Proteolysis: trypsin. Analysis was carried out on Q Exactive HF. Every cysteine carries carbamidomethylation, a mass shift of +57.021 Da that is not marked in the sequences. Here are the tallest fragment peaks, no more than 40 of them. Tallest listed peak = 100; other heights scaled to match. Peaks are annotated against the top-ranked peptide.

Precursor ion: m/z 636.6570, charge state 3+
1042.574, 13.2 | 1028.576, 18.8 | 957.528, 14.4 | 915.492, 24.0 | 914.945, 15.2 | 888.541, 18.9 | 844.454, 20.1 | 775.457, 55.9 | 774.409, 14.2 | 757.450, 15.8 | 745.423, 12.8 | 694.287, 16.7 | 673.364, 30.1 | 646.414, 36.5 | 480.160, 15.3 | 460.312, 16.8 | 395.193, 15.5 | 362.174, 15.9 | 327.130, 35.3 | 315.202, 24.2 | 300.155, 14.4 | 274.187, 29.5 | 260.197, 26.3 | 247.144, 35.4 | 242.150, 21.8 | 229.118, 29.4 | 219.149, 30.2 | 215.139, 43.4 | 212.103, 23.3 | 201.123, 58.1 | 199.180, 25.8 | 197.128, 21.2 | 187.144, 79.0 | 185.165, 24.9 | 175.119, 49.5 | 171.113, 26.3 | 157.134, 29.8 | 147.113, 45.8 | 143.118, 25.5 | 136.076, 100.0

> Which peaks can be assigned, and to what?
a2 187.14, y7 775.46, y1 147.11, b2 215.14, y6 646.41, internal-PND 327.13, y2 260.20, b2-18 197.13, y8 888.54, y4 460.31, b6 694.29, b3 362.17, y7-18 757.45, internal-M(+15.99)AM(+15.99)N 480.16

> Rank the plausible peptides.
1. TIM(+15.99)AM(+15.99)NPNDIESVTVLK (almost certain, 99%)

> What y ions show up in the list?
y1, y2, y4, y6, y7 and y8.

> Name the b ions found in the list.
b2, b3 and b6.

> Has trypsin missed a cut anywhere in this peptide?
No.